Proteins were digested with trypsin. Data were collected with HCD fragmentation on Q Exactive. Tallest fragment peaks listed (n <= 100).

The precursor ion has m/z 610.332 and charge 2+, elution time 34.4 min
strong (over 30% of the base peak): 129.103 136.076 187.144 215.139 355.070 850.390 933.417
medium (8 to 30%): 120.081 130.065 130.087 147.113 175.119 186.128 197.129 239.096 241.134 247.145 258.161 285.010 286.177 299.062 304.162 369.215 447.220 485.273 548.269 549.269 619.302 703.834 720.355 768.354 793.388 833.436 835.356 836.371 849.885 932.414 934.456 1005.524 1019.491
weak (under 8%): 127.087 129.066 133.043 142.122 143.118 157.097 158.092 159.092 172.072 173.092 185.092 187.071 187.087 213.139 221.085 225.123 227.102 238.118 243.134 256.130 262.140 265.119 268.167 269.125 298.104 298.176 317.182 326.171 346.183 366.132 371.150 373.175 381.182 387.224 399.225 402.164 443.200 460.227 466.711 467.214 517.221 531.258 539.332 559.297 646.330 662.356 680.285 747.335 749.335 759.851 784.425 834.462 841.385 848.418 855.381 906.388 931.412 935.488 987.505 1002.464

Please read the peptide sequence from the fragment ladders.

At charge 2+, a precursor m/z of 610.332 gives a neutral mass of 1218.649 Da.

From the C-terminus, the y series, with water plus one proton (19.018) as its origin:
y1 147.113: +128.095 = K
y2 262.140: +115.027 = D
y4 447.220: +185.080 = possibly A + N, or G + Q (order not shown)
y5 548.269: +101.049 = T
y6 619.302: +71.033 = A
y7 720.355: +101.053 = T
y8 833.436: +113.081 = L/I
y10 1005.524: +172.088 = possibly A + T (order not shown)
From the last y ion up to MH+: 214.13 = possibly L/I + T (order not shown)

b series, N-terminal residue first, counted from a proton (1.007):
b2 215.139: +214.132 = possibly L/I + T (order not shown)
b3 286.177: +71.038 = A
b4 387.224: +101.047 = T

What the steps support is [214.132 Da]ATLTAT[185.080 Da]DK; they leave the rest open. L = Leu or Ile.

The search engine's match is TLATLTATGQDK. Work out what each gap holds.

214.132 Da is TL, whose residues add up to 214.132.
185.080 Da is GQ, whose residues add up to 185.080.
Peptide mass: 1218.646 Da (calculated).

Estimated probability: 0.99
Fragment annotation:
- 129.103: y1-H2O
- 130.087: y1-NH3
- 147.113: y1
- 187.144: a2
- 197.129: b2-H2O
- 215.139: b2
- 262.140: y2
- 268.167: b3-H2O
- 286.177: b3
- 369.215: b4-H2O
- 373.175: y3-NH3
- 387.224: b4
- 402.164: int(TGQD)
- 447.220: y4
- 548.269: y5
- 619.302: y6
- 720.355: y7
- 833.436: y8
- 987.505: y10-H2O
- 1005.524: y10